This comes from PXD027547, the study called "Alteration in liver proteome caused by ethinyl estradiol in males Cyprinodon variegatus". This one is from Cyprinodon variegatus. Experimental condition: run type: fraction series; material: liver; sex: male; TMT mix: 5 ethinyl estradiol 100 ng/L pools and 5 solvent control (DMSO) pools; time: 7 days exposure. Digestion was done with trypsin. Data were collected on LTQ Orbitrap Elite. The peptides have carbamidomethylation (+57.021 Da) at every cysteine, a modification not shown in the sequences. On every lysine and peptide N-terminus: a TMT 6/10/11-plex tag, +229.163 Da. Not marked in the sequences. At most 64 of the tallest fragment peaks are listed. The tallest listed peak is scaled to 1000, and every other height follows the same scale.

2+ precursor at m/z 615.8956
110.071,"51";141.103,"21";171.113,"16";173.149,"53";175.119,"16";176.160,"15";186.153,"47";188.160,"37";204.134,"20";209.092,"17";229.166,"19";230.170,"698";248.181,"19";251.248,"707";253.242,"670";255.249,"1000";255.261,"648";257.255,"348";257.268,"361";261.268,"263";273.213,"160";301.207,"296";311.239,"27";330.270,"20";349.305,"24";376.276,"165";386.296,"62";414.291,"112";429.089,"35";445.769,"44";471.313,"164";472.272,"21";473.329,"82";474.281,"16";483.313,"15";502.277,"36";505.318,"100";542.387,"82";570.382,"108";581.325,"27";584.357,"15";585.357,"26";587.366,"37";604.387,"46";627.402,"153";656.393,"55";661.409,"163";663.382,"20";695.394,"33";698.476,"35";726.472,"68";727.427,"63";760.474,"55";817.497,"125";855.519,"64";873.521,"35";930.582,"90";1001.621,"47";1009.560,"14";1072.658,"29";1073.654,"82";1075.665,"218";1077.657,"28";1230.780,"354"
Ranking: {"ALGVGVEK": "firm, 99%"}
Modifications: only the fixed ones
Error: +1.4 ppm
Cleavages seen: 7 of 7
From protein: Deoxyribonuclease TATDN1 (A0A3Q2FE05)
Residues whose order the peaks leave open: none
Matched peaks:
tag ion	230.170
parent+	1230.780
b(1)+	301.207
y(1)+	376.276
b(3)+	471.313
y(4)+	661.409
a(1)+	273.213
b(5)+	627.402
y(6)+	817.497
b(2)+	414.291
b(4)+	570.382
y(2)+	505.318
y(7)+	930.582
a(4)+	542.387
b(6)+	726.472
b(7)+	855.519
a(2)+	386.296
y(5)+	760.474
y(3)+	604.387
y(3)-NH3+	587.366
a(6)+	698.476